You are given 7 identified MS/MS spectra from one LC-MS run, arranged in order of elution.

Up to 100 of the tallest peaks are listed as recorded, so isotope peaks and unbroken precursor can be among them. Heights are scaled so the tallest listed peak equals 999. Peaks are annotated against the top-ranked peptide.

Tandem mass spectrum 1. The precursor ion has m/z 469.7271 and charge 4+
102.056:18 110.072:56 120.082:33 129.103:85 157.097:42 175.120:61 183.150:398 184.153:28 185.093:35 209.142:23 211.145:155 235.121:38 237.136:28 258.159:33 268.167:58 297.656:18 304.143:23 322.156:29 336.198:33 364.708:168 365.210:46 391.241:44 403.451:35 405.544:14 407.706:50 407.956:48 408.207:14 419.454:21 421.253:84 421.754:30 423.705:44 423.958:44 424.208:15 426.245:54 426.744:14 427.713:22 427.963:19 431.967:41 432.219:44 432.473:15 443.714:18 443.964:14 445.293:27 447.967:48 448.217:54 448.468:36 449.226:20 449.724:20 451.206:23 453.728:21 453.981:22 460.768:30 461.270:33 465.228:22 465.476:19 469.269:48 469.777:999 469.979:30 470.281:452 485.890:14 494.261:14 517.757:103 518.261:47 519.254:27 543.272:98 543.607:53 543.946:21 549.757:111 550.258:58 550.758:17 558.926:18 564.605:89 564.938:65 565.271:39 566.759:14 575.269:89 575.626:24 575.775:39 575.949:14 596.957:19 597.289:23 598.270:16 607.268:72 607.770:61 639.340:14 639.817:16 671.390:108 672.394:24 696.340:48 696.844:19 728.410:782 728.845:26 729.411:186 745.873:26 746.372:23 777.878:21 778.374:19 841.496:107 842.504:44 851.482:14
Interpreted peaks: 102.06: Imm-E | 110.07: Imm-H | 120.08: Imm-F | 157.10: a2 | 175.12: y1 | 185.09: b2 | 258.16: y2-CH4SO | 304.14: b3-H2O | 322.16: b3 | 423.71: y13^4 | 423.96: y13^4 isotope | 424.21: y13^4 2nd isotope | 447.97: y14^4 | 448.22: y14^4 isotope | 448.47: y14^4 2nd isotope | 453.73: precursor-CH4SO^4 | 453.98: precursor-CH4SO^4 isotope | 465.23: precursor-H2O^4 | 465.48: precursor-NH3^4 | 517.76: y8-CH4SO^2 | 518.26: y8-CH4SO^2 isotope | 549.76: y8^2 | 550.26: y8^2 isotope | 550.76: y8^2 2nd isotope | 564.61: y13^3 | 564.94: y13^3 isotope | 565.27: y13^3 2nd isotope | 575.27: y9-CH4SO^2 | 575.78: y9-CH4SO^2 isotope | 596.96: y14^3 | 597.29: y14^3 isotope | 598.27: y4 | 607.27: y9^2 | 607.77: y9^2 isotope | 639.82: b11^2 | 777.88: b13^2 | 778.37: b13^2 isotope
Candidate: SPHVNKDSREQFEM[+15.9949]R [99%]
PTMs: oxidation on M14
Error: +5.3 ppm

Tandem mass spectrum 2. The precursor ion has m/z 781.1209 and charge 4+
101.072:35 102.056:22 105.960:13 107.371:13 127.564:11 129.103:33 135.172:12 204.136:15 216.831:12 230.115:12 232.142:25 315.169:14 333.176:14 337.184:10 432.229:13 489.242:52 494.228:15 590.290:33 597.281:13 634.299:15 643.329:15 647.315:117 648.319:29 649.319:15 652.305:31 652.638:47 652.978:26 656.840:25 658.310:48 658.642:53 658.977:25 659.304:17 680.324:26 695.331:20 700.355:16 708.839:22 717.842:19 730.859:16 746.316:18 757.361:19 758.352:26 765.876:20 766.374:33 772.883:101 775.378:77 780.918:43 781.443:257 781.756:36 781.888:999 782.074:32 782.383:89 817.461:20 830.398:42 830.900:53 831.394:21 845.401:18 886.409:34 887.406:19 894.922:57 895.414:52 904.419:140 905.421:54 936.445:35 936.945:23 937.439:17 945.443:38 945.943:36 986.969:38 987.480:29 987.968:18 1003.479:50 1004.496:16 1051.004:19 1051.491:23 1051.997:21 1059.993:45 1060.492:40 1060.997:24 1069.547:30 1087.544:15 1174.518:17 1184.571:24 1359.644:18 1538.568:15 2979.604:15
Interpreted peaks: 101.07: Imm-Q | 102.06: Imm-E | 230.12: TQ internal | 232.14: y2 | 432.23: y4 | 489.24: y5 | 590.29: y6 | 647.32: y7 | 648.32: y7 isotope | 649.32: y7 2nd isotope | 658.31: y13-H2O^2 | 757.36: y8-H2O | 758.35: y8-NH3 | 765.88: b16^2 | 766.37: b16^2 isotope | 775.38: y8 | 830.40: b17^2 | 830.90: b17^2 isotope | 886.41: y9-H2O | 887.41: y9-H2O isotope | 894.92: b18^2 | 904.42: y9 | 905.42: y9 isotope | 936.45: b19-H2O^2 | 936.95: b19-H2O^2 isotope | 937.44: b19-H2O^2 2nd isotope | 945.44: b19^2 | 945.94: b19^2 isotope | 986.97: b20-H2O^2 | 1003.48: y10 | 1051.00: b21-H2O^2 | 1051.49: b21-NH3^2 | 1052.00: b21-NH3^2 isotope | 1059.99: b21^2 | 1060.49: b21^2 isotope | 1061.00: b21^2 2nd isotope | 1359.64: y27-H2O^2
Candidate: KEAGQAQMNKGAGTSAEETTQVEQGTGAEGR [90%]
PTMs: none
Error: +5.3 ppm
Likely also present: YSKDHDWAKVEGK (2+), giving 204.14: y2 | 494.23: b4 | 746.32: b6 | 817.46: y7 | 1069.55: y9 | 1184.57: y10

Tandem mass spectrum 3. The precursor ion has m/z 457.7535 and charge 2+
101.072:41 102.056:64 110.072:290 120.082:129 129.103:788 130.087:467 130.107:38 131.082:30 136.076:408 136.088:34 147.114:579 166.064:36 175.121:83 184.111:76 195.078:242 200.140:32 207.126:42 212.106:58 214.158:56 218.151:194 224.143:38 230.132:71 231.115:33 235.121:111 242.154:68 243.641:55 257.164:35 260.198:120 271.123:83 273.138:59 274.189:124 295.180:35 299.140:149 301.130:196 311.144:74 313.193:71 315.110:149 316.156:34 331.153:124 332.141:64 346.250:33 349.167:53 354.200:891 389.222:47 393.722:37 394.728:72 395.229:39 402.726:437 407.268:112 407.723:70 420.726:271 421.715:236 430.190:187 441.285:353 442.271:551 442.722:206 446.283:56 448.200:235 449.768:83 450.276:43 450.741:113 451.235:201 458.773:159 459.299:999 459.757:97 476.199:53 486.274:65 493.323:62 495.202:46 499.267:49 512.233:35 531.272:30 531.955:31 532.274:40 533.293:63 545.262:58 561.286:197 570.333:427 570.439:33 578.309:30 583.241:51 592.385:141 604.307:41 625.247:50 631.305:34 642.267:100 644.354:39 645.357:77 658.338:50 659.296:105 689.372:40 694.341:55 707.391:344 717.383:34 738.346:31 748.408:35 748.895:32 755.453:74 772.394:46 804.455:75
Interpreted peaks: 101.07: Imm-Q | 129.10: y1-H2O | 130.09: y1-NH3 | 130.11: y1-H2O isotope | 147.11: y1 | 200.14: y2-H2O | 218.15: y2 | 257.16: b2 | 273.14: y5^2 | 316.16: y3-NH3 | 430.19: y4-H2O | 448.20: y4 | 450.28: b4-NH3 | 545.26: y5 | 658.34: y6
Candidate: KQIPDDAK [95%]
PTMs: none
Error: +6.1 ppm

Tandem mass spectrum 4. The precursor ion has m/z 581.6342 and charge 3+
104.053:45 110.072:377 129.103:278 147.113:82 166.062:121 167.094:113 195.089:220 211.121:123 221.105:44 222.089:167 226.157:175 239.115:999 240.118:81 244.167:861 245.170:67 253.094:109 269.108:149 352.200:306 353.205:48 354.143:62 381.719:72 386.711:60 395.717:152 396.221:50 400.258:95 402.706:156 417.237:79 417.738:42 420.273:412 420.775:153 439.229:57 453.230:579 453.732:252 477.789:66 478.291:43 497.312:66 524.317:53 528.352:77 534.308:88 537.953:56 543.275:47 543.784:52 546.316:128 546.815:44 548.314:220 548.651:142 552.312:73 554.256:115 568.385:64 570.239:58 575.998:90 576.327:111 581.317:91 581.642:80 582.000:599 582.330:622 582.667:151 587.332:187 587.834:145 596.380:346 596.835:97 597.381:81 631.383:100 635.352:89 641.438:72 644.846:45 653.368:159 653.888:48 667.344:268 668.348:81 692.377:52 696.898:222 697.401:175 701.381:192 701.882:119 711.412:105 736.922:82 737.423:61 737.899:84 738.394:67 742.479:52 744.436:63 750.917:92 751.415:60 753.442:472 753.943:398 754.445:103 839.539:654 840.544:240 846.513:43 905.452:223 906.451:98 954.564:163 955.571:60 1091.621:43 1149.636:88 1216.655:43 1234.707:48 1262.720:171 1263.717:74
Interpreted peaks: 104.05: Imm-M | 110.07: Imm-H | 269.11: b2 | 537.95: y14^3 | 570.24: b5 | 587.33: y10^2 | 587.83: y10^2 isotope | 631.38: y5 | 644.85: y11^2 | 737.90: y13^2 | 738.39: y13^2 isotope | 846.51: y7
Candidate: MHSVDPTESKEILTR [90%]
PTMs: none
Error: +8.0 ppm
Likely also present: THLSLTHDPTLKGVPK (3+), giving 147.11: y1 | 239.12: b2 | 244.17: y2 | 352.20: b3 | 400.26: y4 | 528.35: y5 | 641.44: y6 | 653.37: b6 | 839.54: y8 | 905.45: b8 | 954.56: y9

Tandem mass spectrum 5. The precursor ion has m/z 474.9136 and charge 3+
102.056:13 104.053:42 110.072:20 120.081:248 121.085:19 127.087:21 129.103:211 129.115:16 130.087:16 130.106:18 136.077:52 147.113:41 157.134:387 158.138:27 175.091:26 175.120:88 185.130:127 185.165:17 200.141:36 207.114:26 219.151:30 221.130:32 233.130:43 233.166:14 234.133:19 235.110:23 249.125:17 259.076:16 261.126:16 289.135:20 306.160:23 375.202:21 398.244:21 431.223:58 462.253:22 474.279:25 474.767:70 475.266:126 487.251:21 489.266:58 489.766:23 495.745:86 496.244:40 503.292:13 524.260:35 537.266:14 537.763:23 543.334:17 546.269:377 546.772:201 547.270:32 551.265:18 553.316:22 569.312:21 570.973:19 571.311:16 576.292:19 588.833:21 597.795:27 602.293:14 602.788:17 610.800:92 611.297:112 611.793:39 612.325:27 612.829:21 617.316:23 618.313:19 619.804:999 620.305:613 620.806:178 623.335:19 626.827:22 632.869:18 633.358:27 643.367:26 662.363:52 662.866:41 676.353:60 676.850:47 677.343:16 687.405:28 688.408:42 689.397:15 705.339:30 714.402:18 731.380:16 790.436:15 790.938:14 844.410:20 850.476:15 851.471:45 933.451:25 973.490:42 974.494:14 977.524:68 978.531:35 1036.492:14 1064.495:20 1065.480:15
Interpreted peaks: 102.06: Imm-E | 104.05: Imm-M | 120.08: Imm-F | 121.09: Imm-F isotope | 129.12: Imm-R | 157.13: a2 | 158.14: a2 isotope | 175.12: y1 | 185.13: b2 | 221.13: FT-CO internal | 249.13: FT internal | 289.14: y2-NH3 | 306.16: y2 | 431.22: y7^2 | 462.25: y4 | 495.75: y8^2 | 496.24: y8^2 isotope | 537.27: y9-H2O^2 | 546.27: y9^2 | 546.77: y9^2 isotope | 547.27: y9^2 2nd isotope | 576.29: y5 | 610.80: y10-H2O^2 | 611.30: y10-NH3^2 | 611.79: y10-NH3^2 isotope | 619.80: y10^2 | 620.31: y10^2 isotope | 620.81: y10^2 2nd isotope | 676.35: y11^2 | 676.85: y11^2 isotope | 705.34: y6 | 844.41: y7-NH3
Candidate: ALFTERENGVMR [99%]
PTMs: none
Error: +7.3 ppm

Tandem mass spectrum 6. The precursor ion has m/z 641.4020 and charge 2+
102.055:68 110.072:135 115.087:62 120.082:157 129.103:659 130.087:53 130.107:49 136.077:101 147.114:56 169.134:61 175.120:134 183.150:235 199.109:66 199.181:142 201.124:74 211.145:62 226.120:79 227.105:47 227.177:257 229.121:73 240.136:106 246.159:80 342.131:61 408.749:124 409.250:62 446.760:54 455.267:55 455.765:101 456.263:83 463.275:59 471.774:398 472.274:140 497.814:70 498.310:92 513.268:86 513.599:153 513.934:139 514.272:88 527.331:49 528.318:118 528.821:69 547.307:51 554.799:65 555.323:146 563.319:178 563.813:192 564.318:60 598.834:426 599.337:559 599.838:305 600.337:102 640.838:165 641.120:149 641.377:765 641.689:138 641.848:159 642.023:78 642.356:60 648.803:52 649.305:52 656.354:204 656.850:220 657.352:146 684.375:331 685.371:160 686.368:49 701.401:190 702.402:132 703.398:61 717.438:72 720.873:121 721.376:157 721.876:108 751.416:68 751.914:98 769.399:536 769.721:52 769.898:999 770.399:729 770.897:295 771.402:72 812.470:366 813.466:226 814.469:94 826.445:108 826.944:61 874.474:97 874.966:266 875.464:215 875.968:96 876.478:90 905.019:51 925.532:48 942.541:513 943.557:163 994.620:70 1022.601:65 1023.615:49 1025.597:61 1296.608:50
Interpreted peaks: 102.06: Imm-E | 175.12: y1 | 199.18: a2 | 227.18: b2 | 471.77: y8^2 | 472.27: y8^2 isotope | 528.32: y9^2 | 528.82: y9^2 isotope | 717.44: y6 | 942.54: y8
Candidate: LIIPQLTAEKR [90%]
PTMs: none
Error: +6.1 ppm
Likely also present: ARDLVEKPLPEDAPPDRLAIMGR (4+), giving 456.26: b4 | 547.31: y5 | 684.38: b6 | 812.47: b7 | 1022.60: b9

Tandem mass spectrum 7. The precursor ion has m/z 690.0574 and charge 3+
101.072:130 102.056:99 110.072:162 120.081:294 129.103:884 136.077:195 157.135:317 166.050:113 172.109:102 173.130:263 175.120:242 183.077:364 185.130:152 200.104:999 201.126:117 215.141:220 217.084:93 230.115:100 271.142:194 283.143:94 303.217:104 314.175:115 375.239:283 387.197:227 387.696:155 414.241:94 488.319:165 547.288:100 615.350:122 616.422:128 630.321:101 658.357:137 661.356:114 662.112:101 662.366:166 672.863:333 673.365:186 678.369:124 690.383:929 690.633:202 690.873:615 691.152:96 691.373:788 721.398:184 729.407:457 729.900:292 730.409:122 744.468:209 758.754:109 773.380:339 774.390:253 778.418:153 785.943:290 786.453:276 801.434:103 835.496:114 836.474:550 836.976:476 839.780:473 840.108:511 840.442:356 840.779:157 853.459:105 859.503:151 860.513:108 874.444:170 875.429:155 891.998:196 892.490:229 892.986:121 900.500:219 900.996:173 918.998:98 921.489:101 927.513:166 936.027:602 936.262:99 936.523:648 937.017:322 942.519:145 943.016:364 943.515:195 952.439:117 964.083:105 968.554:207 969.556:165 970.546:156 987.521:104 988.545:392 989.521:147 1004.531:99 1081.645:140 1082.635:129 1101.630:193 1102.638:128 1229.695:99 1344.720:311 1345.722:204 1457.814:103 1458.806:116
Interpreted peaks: 101.07: Imm-Q | 102.06: Imm-E | 157.14: a2 | 175.12: y1 | 185.13: b2 | 387.20: y7^2 | 387.70: y7^2 isotope | 547.29: y5 | 721.40: y13^2 | 773.38: y7 | 774.39: y7 isotope | 874.44: y8 | 892.00: y16^2 | 942.52: y17^2 | 968.55: b9 | 969.56: b9 isotope | 987.52: y9 | 1081.65: b10
Candidate: AITDLLRQGIITPETAAER [99%]
PTMs: none
Error: +8.7 ppm
Likely also present: AQAQTLLDQLEDQKISLR (3+), giving 200.10: b2 | 271.14: b3 | 375.24: y3 | 616.42: y5 | 859.50: y7 | 988.55: y8 | 1101.63: y9 | 1229.70: y10 | 1344.72: y11 | 1457.81: y12

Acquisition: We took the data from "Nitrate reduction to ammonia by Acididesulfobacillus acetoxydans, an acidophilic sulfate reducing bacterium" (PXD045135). Origin (species): Acididesulfobacillus acetoxydans. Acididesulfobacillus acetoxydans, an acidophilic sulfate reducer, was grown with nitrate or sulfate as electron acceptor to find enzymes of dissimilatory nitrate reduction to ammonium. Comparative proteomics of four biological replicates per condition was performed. Recorded for this sample: strain: DSM 29876; material: cells; medium: anoxic basal medium with glycerol and yeast extract; time: mid-exponential phase; treatment: sulfate as electron acceptor (20 mM sulfate). Digest: trypsin. Instrument = Orbitrap Exploris 480; fragmentation = HCD.